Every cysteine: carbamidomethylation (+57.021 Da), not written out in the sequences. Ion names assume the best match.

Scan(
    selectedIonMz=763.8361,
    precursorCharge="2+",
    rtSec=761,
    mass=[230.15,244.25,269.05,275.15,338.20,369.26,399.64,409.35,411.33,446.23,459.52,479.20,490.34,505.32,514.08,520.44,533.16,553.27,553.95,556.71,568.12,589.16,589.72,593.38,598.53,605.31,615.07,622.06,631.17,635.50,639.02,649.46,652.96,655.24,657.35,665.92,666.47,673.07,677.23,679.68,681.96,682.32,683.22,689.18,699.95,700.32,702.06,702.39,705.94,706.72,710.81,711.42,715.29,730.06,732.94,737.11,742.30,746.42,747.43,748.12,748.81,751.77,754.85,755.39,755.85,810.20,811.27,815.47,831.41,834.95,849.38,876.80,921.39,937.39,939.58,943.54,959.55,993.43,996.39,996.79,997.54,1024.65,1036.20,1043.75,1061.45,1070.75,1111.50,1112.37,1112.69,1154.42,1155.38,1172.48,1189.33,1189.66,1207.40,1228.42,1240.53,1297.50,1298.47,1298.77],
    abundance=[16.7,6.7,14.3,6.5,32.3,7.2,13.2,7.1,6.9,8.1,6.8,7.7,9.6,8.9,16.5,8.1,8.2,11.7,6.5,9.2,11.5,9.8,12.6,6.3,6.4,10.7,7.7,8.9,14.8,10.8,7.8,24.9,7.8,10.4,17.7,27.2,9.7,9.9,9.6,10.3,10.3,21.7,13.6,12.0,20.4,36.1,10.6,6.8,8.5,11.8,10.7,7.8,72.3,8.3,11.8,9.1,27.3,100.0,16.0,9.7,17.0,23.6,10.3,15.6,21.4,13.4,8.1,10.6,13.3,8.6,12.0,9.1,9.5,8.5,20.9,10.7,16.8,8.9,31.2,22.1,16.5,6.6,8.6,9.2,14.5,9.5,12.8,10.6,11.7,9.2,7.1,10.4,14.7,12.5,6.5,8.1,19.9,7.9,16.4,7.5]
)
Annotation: 338.20 y2 | 568.12 y4 | 682.32 y5 | 939.58 y7 | 996.39 y8 | 1111.50 y9 | 1240.53 y10 | 1297.50 y11 | 649.46 y11++ | 230.15 b2 | 959.55 b9 | 1189.33 b11 | 269.05 b3-H2O | 514.08 b5-NH3 | 700.32 b7-NH3 | 1172.48 b11-NH3 | 754.85 precursor-H2O++ | 1112.37 y9 iso1
Rank 1: TQGEDGEKNTEYR 0.99
Mods: none
Elemental formula: C61H95N19O27
Theoretical neutral mass: 1525.6645 Da
Precursor error: -4.5 ppm
Bonds covered: 8 of 12
Species: Prymnesium parvum
Residues the ladder does not order: T1-Q2, E7-K8, T10-E11, Y12-R13

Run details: The sample derives from Prymnesium parvum. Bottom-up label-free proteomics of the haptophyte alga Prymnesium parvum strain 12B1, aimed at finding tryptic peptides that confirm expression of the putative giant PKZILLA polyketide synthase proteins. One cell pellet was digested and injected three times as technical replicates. Sample details: strain: 12B1; material: lyophilized cell pellet; extract: tryptic peptides (urea/SDS lysate). Digest: trypsin. Recorded with CID fragmentation (instrument: Orbitrap Fusion). Fragment tolerance: 0.5 m/z.